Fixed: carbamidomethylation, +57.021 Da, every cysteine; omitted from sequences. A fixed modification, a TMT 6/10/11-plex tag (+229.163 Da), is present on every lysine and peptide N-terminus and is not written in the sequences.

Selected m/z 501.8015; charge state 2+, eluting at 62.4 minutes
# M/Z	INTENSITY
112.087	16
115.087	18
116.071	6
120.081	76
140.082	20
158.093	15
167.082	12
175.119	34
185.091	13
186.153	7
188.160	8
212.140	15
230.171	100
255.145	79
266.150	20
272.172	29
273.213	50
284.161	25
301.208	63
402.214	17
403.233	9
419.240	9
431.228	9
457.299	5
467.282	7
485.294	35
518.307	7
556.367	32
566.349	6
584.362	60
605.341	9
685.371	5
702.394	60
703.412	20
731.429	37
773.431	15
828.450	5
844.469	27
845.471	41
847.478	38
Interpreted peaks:
112.09 → Imm-R-NH3
120.08 → Imm-F
158.09 → y1-NH3
167.08 → internal PS-H2O
175.12 → y1
185.09 → internal PS
230.17 → whole tag
255.15 → y2-NH3
266.15 → internal PSV-H2O
272.17 → y2
273.21 → a1
284.16 → internal PSV
301.21 → b1
402.21 → y3-NH3
419.24 → y3
431.23 → internal PSVF
457.30 → a3
467.28 → b3-H2O
485.29 → b3
518.31 → y4
556.37 → a4
566.35 → b4-H2O
584.36 → b4
605.34 → y5
685.37 → y6-NH3
702.39 → y6
731.43 → b5
Peptide call: APSVFPR
Certainty: 0.99
Other contenders: none close
Modifications: only the fixed ones; Formula: C44[13C]4H76N11[15N]O11; Calculated monoisotopic mass: 1001.5861 Da; Mass error: +2.3 ppm

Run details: Sample: Felis catus. Experimental condition: material: serum. The digestion used trypsin. The measurements were made on Q Exactive.